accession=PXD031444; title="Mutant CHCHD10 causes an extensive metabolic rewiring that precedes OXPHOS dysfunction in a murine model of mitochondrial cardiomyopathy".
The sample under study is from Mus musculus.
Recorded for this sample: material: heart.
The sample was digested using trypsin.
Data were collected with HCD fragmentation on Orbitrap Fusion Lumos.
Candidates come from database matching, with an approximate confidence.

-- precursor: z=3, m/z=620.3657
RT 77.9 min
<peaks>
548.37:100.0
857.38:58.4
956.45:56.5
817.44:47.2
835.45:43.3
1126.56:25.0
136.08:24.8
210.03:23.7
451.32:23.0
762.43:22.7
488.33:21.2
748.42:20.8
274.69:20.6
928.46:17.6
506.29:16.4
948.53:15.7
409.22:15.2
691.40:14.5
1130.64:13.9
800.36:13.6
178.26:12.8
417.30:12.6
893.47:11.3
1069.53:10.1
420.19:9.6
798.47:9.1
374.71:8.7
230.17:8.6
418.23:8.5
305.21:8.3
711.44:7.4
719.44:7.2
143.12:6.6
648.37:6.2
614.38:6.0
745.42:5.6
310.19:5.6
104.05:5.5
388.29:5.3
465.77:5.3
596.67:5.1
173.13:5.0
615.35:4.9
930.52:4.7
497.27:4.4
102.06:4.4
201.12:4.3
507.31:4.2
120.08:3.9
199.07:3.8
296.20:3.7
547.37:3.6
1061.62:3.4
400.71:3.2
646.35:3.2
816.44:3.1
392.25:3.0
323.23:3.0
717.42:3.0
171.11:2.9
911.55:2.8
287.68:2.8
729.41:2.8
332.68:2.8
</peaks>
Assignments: 451.32 [y1 +K[TMTpro]]; 548.37 [y2 +P]; 274.69 [y2(2+)]; 711.44 [y3 +Y]; 798.47 [y4 +S]; 911.55 [y5 +L]; 392.25 [b1 +[TMTpro]-S]; 506.29 [b2 +N]; 748.42 [b4 +LE]; 835.45 [b5 +S]; 948.53 [b6 +I]; 1061.62 [b7 +L]; 817.44 [b5-18]; 930.52 [b6-18]; 1130.64 [b8-18]; 173.13 [int(SI-28)]; 201.12 [int(SI)]; 102.06 [imm E]; 136.08 [imm Y]; 305.21 [tag ion]
Candidate: [TMTpro]-SNLESILSYPK[TMTpro] [99%]
Precursor error: +3.0 ppm
Explained intensity: 45%
Bond coverage: 9 of 10
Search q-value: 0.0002
Species: Mus musculus
Observed mass: 1858.075 Da
Residues the ladder does not order: L3-E4